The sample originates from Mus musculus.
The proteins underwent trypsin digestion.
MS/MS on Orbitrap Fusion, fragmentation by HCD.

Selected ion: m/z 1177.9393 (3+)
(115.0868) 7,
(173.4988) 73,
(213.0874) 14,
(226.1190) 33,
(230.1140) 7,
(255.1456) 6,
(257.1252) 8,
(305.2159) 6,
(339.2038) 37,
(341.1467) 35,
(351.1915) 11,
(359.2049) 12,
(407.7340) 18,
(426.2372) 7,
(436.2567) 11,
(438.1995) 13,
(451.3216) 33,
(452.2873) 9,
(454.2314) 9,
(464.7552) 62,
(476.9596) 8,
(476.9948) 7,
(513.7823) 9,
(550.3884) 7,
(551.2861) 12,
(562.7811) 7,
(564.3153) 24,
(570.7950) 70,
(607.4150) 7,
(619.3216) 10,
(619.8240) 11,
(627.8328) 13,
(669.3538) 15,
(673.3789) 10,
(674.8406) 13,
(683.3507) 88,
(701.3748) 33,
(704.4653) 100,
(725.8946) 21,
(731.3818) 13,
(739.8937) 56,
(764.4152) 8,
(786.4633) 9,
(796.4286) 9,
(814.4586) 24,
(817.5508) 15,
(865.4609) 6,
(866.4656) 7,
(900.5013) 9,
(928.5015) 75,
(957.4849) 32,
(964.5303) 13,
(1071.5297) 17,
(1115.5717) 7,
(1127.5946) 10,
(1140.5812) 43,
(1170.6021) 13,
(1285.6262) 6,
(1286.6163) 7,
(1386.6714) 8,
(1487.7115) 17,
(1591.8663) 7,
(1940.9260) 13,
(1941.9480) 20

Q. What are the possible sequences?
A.
  (tmtpro)-MQHLNPDPQLIPDQITTDVNPEC(cam)LVSPR [0.99]

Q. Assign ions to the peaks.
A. int PD (213.0874) | int PQ (226.1190) | y2-NH3 (255.1456) | tag ion (305.2159) | int PQL (339.2038) | int DPQ (341.1467) | b3^2 (351.1915) | y3 (359.2049) | b4^2 (407.7340) | b1 (436.2567) | int PDPQ (438.1995) | int PQLI (452.2873) | int DPQL (454.2314) | b5^2 (464.7552) | int PDPQL (551.2861) | b2 (564.3153) | b7^2 (570.7950) | b8^2 (619.3216) | b8^2 13C (619.8240) | a3 (673.3789) | b9-NH3^2 (674.8406) | b9^2 (683.3507) | b3 (701.3748) | b10^2 (739.8937) | a4 (786.4633) | b11^2 (796.4286) | b4 (814.4586) | a5 (900.5013) | b5 (928.5015) | y8 (957.4849) | y9 (1071.5297) | b17-NH3^2 (1115.5717) | b7 (1140.5812) | y10 (1170.6021) | y11 (1285.6262) | y12 (1386.6714) | y13 (1487.7115) | b11 (1591.8663)

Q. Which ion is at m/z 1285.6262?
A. Assignment for m/z 1285.6262: y11, i.e. the last 11 residues (DVNPECLVSPR), charge 1+.